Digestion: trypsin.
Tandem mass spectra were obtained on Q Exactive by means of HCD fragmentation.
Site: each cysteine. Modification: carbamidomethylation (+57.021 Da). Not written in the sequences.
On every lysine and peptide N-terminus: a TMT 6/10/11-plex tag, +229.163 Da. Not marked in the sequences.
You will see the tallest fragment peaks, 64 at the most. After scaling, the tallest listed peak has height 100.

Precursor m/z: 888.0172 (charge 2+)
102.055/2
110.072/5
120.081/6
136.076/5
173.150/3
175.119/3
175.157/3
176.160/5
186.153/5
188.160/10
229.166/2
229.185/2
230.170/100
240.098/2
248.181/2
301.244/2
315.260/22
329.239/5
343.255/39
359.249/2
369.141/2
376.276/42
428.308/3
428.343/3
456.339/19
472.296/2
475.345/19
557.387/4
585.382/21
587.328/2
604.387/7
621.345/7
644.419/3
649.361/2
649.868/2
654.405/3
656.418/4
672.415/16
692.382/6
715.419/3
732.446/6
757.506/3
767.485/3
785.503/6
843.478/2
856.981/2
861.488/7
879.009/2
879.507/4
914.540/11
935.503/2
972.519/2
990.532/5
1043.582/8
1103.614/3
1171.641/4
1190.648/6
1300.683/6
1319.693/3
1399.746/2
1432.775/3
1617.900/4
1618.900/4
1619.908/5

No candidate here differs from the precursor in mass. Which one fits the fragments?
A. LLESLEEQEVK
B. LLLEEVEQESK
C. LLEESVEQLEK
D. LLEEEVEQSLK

A, sequence LLESLEEQEVK. Matched b and y ions stand at 20 for A, 6 for B, 8 for C and 9 for D.

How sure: very high
Assignments: 376.276 y1; 475.345 y2; 604.387 y3; 732.446 y4; 861.488 y5; 990.532 y6; 1103.614 y7; 1190.648 y8; 1319.693 y9; 1432.775 y10; 343.255 b1; 456.339 b2; 585.382 b3; 672.415 b4; 785.503 b5; 914.540 b6; 1043.582 b7; 1171.641 b8; 1300.683 b9; 1399.746 b10; 359.249 y1-NH3; 715.419 y4-NH3; 843.478 y5-H2O; 972.519 y6-H2O; 654.405 b4-H2O; 767.485 b5-H2O; 315.260 a1; 428.343 a2; 557.387 a3; 644.419 a4; 757.506 a5; 879.009 p-H2O++; 879.507 p-NH3++; 102.055 imm(E); 230.170 tag ion